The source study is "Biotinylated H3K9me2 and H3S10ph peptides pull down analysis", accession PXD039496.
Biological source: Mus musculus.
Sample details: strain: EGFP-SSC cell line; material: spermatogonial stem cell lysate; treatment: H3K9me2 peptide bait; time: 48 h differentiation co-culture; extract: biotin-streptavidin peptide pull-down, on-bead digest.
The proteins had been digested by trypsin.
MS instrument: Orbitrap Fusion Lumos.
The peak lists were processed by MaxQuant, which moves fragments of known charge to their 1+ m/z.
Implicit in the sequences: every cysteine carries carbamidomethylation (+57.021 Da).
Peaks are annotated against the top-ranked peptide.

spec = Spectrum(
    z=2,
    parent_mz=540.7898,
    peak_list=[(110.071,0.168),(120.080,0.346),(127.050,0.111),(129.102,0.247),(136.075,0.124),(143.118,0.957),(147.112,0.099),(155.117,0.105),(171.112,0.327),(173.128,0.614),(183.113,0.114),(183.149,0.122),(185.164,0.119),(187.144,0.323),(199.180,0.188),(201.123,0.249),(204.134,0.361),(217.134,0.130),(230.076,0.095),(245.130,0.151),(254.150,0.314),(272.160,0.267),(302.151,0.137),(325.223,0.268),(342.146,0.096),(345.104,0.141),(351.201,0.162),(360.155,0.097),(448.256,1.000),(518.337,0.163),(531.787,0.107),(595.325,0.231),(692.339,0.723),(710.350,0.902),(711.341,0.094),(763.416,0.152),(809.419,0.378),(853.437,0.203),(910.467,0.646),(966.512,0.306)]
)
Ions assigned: 147.112 = y1 +K; 204.134 = y2 +G; 351.201 = y3 +F; 448.256 = y4 +P; 595.325 = y5 +F; 710.350 = y6 +S[Formyl]; 809.419 = y7 +V; 910.467 = y8 +T; 171.112 = b2 +GL; 272.160 = b3 +T; 129.102 = y1-H2O; 692.339 = y6-H2O; 254.150 = b3-H2O; 143.118 = a2; 531.787 = precursor-H2O 2+; 173.128 = int TV-CO; 183.113 = int TV-H2O; 201.123 = int TV; 217.134 = int FP-CO; 245.130 = int FP; 302.151 = int PFG; 342.146 = int S[Formyl]FP-H2O; 360.155 = int S[Formyl]FP; 120.080 = F immonium
Peptide call: GLTVS[Formyl]FPFGK
Conf.: probable
Calculated monoisotopic mass: 1079.5651 Da
Share of listed intensity explained: 76%
Cleavages seen: 8 of 9
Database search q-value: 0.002
Protein: Protein RRP5 homolog (Pdcd11, Q6NS46)
Neutral mass: 1079.565 Da
Stretches of unproven order: G1-L2